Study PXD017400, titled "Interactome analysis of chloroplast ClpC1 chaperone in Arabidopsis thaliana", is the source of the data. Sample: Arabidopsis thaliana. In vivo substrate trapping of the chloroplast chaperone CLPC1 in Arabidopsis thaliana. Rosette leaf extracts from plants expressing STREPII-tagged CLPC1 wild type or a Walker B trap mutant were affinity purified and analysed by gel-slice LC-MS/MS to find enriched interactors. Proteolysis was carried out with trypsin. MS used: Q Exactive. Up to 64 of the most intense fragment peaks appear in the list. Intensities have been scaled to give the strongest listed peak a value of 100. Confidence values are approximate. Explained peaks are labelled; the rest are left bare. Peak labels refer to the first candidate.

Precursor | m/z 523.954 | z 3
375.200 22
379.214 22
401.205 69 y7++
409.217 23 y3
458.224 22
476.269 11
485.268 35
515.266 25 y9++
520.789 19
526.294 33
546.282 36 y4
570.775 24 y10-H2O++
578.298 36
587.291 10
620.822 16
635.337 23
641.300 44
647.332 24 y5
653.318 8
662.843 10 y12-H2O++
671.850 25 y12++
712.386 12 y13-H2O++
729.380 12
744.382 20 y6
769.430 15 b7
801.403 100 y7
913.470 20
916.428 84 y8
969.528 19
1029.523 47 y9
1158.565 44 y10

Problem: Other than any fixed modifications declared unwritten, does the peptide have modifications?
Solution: No, there is none to report.

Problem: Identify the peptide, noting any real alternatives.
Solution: KVALEIDGPTHFSR, probability 99%

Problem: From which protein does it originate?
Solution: RAP domain-containing protein, chloroplastic (RAP, Q8VZE7), residues 606 to 619; it is shared, with other genes numbering 3.

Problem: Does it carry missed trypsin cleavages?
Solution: Cleavage was missed after K1, for a total of 1.

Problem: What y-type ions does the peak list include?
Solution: y3, y4, y5, y6, y7, y8, y9, y10 and y12.

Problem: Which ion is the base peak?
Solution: Assignment for m/z 801.403: y7, i.e. the last 7 residues (GPTHFSR), charge 1+.